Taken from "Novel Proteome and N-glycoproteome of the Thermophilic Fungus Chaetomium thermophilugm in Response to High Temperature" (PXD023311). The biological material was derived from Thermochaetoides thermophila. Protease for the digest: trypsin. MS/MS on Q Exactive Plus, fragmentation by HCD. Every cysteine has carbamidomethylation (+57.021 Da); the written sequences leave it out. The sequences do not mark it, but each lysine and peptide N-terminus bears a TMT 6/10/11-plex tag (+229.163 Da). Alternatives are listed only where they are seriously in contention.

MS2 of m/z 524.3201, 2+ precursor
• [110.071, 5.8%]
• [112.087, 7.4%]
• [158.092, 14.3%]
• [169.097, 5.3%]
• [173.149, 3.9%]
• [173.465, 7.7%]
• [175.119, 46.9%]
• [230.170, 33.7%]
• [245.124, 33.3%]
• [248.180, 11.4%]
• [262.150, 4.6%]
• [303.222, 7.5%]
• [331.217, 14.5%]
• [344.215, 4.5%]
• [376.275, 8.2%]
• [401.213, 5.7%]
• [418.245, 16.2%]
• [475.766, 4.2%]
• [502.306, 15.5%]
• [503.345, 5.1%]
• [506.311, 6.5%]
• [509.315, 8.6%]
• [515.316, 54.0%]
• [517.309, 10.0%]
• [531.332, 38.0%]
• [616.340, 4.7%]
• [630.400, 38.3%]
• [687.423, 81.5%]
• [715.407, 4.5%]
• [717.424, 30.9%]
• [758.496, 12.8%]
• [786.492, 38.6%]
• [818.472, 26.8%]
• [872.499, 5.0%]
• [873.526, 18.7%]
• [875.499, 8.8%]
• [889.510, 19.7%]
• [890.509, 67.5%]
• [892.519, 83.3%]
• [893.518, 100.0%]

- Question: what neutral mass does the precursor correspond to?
  1046.626 Da, which is the difference m/z − 1.00728 multiplied by 2.

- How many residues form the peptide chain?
  A total of 8 residues.

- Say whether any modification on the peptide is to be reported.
  None.

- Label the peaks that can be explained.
  y1 +R: 175.12
y2 +S: 262.15
y5 +VGV: 517.31
y7 +SL: 717.42
b1 +T: 331.22
b2 +S: 418.25
b3 +L: 531.33
b4 +V: 630.40
b5 +G: 687.42
b6 +V: 786.49
b7 +S: 873.53
y1-NH3: 158.09
y2-NH3: 245.12
y4-NH3: 401.21
a1: 303.22
a6: 758.50
prec-H2O++: 515.32
imm(R-NH3): 112.09
whole tag: 230.17

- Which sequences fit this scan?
  TSLVGVSR (near certain, 99%)

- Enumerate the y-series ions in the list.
  y1, y2, y5 and y7.

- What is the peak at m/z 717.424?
  Assignment for m/z 717.424: y7, i.e. the last 7 residues (SLVGVSR), charge 1+.

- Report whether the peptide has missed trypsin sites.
  None were missed.

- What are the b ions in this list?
  b1, b2, b3, b4, b5, b6 and b7.